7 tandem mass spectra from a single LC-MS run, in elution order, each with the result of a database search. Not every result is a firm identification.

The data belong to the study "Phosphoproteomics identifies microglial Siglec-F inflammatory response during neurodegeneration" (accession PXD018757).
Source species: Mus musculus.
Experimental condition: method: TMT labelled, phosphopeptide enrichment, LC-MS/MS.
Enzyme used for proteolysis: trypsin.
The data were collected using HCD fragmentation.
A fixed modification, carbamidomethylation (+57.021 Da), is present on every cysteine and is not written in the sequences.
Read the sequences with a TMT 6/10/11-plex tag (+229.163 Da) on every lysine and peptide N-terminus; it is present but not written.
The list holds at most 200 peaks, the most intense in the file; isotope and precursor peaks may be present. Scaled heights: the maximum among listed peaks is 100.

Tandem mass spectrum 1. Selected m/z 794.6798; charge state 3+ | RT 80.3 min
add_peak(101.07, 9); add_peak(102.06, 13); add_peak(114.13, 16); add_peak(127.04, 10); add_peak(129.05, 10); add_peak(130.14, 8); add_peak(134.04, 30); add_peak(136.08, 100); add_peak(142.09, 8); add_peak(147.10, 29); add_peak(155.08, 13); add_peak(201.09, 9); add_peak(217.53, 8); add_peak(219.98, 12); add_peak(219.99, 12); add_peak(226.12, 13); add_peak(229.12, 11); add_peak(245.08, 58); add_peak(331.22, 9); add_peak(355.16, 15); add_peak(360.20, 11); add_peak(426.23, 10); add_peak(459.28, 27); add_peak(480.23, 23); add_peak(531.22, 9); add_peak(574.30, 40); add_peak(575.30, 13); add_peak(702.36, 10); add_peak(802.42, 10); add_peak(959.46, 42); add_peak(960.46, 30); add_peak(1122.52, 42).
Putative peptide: TQDQQEYYVTT(+79.97)PGAEVED [favoured]; else TQDQQEYYVT(+79.97)TPGAEVED [outside chance]
Localization is not certain.
Neutral mass: 2381.018 Da
Peaks accounted for (best match):
  134.04 y1 +D
  331.22 b1 +T
  459.28 b2 +Q
  574.30 b3 +D
  702.36 b4 +Q
  959.46 b6 +QE
  1122.52 b7 +Y
  245.08 y2-H2O
  155.08 internal PG
  201.09 internal AE
  226.12 internal PGA
  229.12 internal EV
  355.16 internal PGAE
  101.07 Imm-Q
  102.06 Imm-E
  136.08 Imm-Y
  130.14 tag reporter
  575.30 b3 13C
  960.46 b6 13C

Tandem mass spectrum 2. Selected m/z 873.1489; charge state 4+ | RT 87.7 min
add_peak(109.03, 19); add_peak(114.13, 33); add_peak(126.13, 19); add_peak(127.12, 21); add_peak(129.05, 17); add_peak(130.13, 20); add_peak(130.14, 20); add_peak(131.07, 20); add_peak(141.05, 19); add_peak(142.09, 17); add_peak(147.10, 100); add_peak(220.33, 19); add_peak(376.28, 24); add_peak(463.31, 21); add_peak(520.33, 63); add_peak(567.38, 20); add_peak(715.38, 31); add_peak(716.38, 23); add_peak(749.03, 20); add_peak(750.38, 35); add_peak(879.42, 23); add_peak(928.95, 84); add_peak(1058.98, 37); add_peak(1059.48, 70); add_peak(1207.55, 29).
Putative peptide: SATPEPVTDNRDVEDMELS(+79.97)DVEDDGSK selected as M+1 [outside chance]; else SATPEPVT(+79.97)DNRDVEDMELSDVEDDGSK selected as M+1 [outside chance]; else SAT(+79.97)PEPVTDNRDVEDMELSDVEDDGSK selected as M+1 [outside chance]
Localization is not certain.
Neutral mass: 3488.566 Da (M+1 peak)
Peaks accounted for (best match):
  376.28 y1 +K
  463.31 y2 +S
  520.33 y3 +G
  750.38 y5 +DD
  879.42 y6 +E
  715.38 b5
  126.13 tag reporter
  127.12 tag reporter
  130.13 tag reporter
  130.14 tag reporter
  716.38 b5 13C

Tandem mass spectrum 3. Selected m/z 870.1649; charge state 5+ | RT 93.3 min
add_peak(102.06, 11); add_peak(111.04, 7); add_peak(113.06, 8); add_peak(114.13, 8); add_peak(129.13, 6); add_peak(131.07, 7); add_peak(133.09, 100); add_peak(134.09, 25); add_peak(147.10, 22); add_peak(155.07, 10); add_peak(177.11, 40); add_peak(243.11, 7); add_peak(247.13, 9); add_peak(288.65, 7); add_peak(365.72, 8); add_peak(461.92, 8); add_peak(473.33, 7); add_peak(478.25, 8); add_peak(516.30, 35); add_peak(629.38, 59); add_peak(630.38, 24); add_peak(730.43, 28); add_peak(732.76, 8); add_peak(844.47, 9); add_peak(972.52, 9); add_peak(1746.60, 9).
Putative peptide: AASGITNQMSIDELS(+79.97)PCEEEAPSS(+79.97)PAEDEHNQNGNLD selected as M+1 [outside chance]; else AASGITNQMS(+79.97)IDELSPCEEEAPSS(+79.97)PAEDEHNQNGNLD selected as M+1 [outside chance]; else AASGITNQMSIDELSPCEEEAPS(+79.97)S(+79.97)PAEDEHNQNGNLD selected as M+1 [outside chance]; else AASGITNQMS(+79.97)IDELS(+79.97)PCEEEAPSSPAEDEHNQNGNLD selected as M+1 [outside chance]
Localization is not certain.
Neutral mass: 4345.788 Da (M+1 peak)
Peaks accounted for (best match):
  247.13 y2 +LD
  516.30 b4
  629.38 b5 +I
  730.43 b6 +T
  844.47 b7 +N
  972.52 b8 +Q
  102.06 Imm-E
  129.13 tag reporter
  630.38 b5 13C

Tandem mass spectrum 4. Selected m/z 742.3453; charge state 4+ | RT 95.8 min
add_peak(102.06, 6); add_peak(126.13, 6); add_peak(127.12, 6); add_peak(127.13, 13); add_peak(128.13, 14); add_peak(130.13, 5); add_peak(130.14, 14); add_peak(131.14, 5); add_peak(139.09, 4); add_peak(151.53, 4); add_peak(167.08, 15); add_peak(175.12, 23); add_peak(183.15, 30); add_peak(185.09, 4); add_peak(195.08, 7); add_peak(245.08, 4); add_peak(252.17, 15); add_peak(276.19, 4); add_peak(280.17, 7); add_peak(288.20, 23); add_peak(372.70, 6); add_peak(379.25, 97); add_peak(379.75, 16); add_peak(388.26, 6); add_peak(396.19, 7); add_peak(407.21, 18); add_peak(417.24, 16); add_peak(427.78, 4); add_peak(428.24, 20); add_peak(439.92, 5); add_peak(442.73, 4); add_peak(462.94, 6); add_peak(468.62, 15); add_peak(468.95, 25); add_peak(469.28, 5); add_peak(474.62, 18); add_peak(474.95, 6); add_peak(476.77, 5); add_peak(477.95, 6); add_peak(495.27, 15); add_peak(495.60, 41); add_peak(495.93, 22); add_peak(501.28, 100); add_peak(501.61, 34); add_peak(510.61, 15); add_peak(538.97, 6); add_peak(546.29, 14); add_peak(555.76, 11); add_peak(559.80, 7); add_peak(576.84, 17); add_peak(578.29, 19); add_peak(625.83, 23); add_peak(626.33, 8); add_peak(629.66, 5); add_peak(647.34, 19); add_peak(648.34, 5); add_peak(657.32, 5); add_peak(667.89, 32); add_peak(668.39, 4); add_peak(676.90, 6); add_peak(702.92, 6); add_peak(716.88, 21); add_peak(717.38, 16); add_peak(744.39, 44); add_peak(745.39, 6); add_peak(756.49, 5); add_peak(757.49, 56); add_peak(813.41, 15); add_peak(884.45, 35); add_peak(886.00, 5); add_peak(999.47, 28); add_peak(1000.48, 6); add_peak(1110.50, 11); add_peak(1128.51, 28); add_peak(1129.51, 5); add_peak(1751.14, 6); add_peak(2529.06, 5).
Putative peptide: SKT(+79.97)PPSNLS(+79.97)PIEDAS(+79.97)PTEELR [uncertain]; else S(+79.97)KTPPSNLS(+79.97)PIEDAS(+79.97)PTEELR [uncertain]
Localization is not certain.
Neutral mass: 2965.352 Da
Peaks accounted for (best match):
  175.12 y1 +R
  288.20 y2 +L
  417.24 y3 +E
  546.29 y4 +E
  647.34 y5 +T
  744.39 y6 +P
  372.70 y6 2+
  428.24 b3 2+ +SKT(+79.97)
  476.77 b4 2+ +P
  625.83 b7 2+ +PSN
  813.41 y7-H3PO4
  407.21 y7-H3PO4 2+
  884.45 y8-H3PO4
  442.73 y8-H3PO4 2+
  999.47 y9-H3PO4
  1128.51 y10-H3PO4
  757.49 b3-H3PO4
  379.25 b3-H3PO4 2+
  427.78 b4-H3PO4 2+
  559.80 b6-H2O 2+
  576.84 b7-H3PO4 2+
  716.88 b9-H3PO4 2+
  167.08 internal PS-H2O
  185.09 internal PS
  245.08 internal ED
  396.19 internal PPSN
  102.06 Imm-E
  126.13 tag reporter
  127.12 tag reporter
  127.13 tag reporter
  128.13 tag reporter
  130.13 tag reporter
  130.14 tag reporter
  131.14 tag reporter
  379.75 b3-H3PO4 2+ 13C
  626.33 b7 2+ 13C
  648.34 y5 13C
  717.38 b9-H3PO4 2+ 13C
  745.39 y6 13C
  1000.48 y9-H3PO4 13C
  1129.51 y10-H3PO4 13C

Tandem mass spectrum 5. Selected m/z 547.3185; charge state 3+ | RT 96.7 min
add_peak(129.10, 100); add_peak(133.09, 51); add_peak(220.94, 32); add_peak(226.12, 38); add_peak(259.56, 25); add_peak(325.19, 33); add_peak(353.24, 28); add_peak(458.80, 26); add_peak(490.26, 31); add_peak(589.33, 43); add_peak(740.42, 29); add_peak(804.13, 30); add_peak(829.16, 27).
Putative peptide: no peptide assigned
Neutral mass: 1638.934 Da

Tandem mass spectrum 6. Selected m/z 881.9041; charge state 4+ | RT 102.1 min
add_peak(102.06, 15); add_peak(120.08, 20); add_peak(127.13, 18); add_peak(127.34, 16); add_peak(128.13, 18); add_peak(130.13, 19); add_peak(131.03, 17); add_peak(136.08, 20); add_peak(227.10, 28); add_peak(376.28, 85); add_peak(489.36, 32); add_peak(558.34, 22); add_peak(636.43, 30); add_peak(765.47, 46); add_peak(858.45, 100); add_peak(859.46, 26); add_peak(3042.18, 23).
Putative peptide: NLTANDPS(+79.97)QDYVASDCEEDPEVEFLK selected as M+1 [outside chance]; else NLTANDPSQDYVAS(+79.97)DCEEDPEVEFLK selected as M+1 [outside chance]; else NLTANDPSQDY(+79.97)VASDCEEDPEVEFLK selected as M+1 [outside chance]
Localization is not certain.
Neutral mass: 3523.587 Da (M+1 peak)
Peaks accounted for (best match):
  376.28 y1 +K
  489.36 y2 +L
  636.43 y3 +F
  765.47 y4 +E
  558.34 b3 +NLT
  858.45 b6 +AND
  227.10 internal PE
  102.06 Imm-E
  120.08 Imm-F
  136.08 Imm-Y
  127.13 tag reporter
  128.13 tag reporter
  130.13 tag reporter
  859.46 b6 13C

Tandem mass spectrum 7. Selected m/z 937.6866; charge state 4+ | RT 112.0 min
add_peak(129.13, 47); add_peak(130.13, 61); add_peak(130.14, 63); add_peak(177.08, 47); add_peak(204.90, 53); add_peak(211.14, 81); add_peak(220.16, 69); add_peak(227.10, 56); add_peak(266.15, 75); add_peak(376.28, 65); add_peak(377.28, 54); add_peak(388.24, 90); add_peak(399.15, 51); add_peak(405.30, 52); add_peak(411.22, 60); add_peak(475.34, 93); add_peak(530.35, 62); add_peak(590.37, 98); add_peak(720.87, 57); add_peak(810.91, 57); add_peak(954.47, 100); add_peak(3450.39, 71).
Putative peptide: SAPPAGDEPLAETESES(+79.97)EAELAGFS(+79.97)PVVDVK selected as M+1 [outside chance]; else SAPPAGDEPLAETES(+79.97)ESEAELAGFS(+79.97)PVVDVK selected as M+1 [outside chance]; else SAPPAGDEPLAET(+79.97)ESESEAELAGFS(+79.97)PVVDVK selected as M+1 [outside chance]; else SAPPAGDEPLAETES(+79.97)ES(+79.97)EAELAGFSPVVDVK selected as M+1 [outside chance]
Localization is not certain.
Neutral mass: 3746.717 Da (M+1 peak)
Peaks accounted for (best match):
  376.28 y1 +K
  475.34 y2 +V
  590.37 y3 +D
  720.87 y11 2+
  388.24 b2 +SA
  954.47 b8
  211.14 internal PL
  227.10 internal EP
  266.15 internal APP
  399.15 internal GDEP
  411.22 internal EPLA
  129.13 tag reporter
  130.13 tag reporter
  130.14 tag reporter